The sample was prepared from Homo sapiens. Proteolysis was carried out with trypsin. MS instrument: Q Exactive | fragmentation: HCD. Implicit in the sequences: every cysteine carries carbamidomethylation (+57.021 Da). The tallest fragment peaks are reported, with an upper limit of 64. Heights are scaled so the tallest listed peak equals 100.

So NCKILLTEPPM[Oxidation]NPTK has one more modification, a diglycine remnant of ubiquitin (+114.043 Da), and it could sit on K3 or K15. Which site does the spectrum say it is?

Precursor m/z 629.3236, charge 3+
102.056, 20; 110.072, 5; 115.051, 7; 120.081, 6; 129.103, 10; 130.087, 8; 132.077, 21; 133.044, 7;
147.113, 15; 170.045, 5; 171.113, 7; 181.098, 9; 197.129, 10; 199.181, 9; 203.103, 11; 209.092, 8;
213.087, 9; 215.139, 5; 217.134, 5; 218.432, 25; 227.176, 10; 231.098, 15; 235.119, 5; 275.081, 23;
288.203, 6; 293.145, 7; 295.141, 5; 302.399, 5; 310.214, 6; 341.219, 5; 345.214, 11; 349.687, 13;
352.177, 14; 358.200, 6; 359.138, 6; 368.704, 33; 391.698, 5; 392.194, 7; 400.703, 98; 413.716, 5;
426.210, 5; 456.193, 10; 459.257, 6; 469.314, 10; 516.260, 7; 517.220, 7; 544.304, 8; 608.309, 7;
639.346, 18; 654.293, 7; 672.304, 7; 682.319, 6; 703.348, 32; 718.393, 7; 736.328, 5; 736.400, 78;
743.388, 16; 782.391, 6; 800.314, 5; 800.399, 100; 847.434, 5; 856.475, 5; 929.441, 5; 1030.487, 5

Checked against y7++ at 400.703, y6 at 703.348 and y7 at 800.399: K3 fits, no fit for K15. The site of modification is K3; the peptide is NCK[GG]ILLTEPPM[Oxidation]NPTK.

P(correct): 0.99
Matched peaks: 102.06 = Imm-E | 129.10 = y1-H2O | 130.09 = y1-NH3 | 133.04 = Imm-C(cam) | 147.11 = y1 | 197.13 = internal-LT-H2O | 199.18 = internal-IL-CO | 203.10 = internal-TE-CO | 213.09 = internal-TE-H2O | 215.14 = internal-LT | 227.18 = internal-IL | 231.10 = internal-TE | 275.08 = b2 | 295.14 = y5-NH3++ | 345.21 = y3 | 352.18 = y6++ | 359.14 = internal-PM[Oxidation]N | 368.70 = y7-CH4SO++ | 391.70 = y7-H2O++ | 392.19 = y7-NH3++ | 400.70 = y7++ | 456.19 = internal-PPM[Oxidation]N | 459.26 = y4 | 469.31 = internal-K[GG]IL | 516.26 = internal-CK[GG]I | 517.22 = b3 | 639.35 = y6-CH4SO | 654.29 = internal-PPM[Oxidation]NPT | 703.35 = y6 | 736.40 = y7-CH4SO | 743.39 = b5 | 782.39 = y7-H2O | 800.40 = y7 | 856.48 = b6 | 929.44 = y8 | 1030.49 = y9